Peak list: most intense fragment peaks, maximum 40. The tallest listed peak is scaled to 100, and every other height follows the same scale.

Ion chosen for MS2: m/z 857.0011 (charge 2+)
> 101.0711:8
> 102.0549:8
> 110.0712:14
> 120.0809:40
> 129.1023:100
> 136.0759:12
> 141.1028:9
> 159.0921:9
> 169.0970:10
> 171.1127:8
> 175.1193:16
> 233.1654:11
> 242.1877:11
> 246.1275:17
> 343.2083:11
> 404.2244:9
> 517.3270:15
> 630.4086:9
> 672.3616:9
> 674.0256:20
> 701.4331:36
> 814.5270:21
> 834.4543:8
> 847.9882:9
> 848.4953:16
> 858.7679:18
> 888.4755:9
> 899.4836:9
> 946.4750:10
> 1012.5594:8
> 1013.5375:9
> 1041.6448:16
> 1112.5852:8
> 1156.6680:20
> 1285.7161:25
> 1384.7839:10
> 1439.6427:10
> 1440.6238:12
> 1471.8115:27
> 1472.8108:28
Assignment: KLSVEDNLLAILQTR [firm]
Modified residues: none | Chemical formula: C75H133N21O24 | Error: +2.6 ppm | Intensity explained: 44% | Bond coverage: 9 of 14 | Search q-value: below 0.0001 | Protein: ABC transporter related (Amuc_0679, B2UPY1) | Position in protein: 98-112 | Organism: Akkermansia muciniphila
Ion assignments:
* 101.0711 = immonium Q
* 102.0549 = immonium E
* 175.1193 = y1+
* 242.1877 = b2+
* 404.2244 = y3+
* 672.3616 = b6+
* 701.4331 = y6+
* 814.5270 = y7+
* 847.9882 = prec-H2O++
* 848.4953 = prec-NH3++
* 899.4836 = b8+
* 1012.5594 = b9+
* 1041.6448 = y9+
* 1156.6680 = y10+
* 1285.7161 = y11+
* 1384.7839 = y12+
* 1471.8115 = y13+
* 1472.8108 = y13+ M+1

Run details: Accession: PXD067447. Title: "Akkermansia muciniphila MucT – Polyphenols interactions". Sample: Akkermansia muciniphila ATCC BAA-835. Sample conditions: strain: MucT (ATCC BAA-835); material: cells; medium: basal medium; treatment: vehicle control; time: 12 h. Peptides were produced with trypsin as the protease. Which instrument and fragmentation? Orbitrap Exploris 480 and HCD.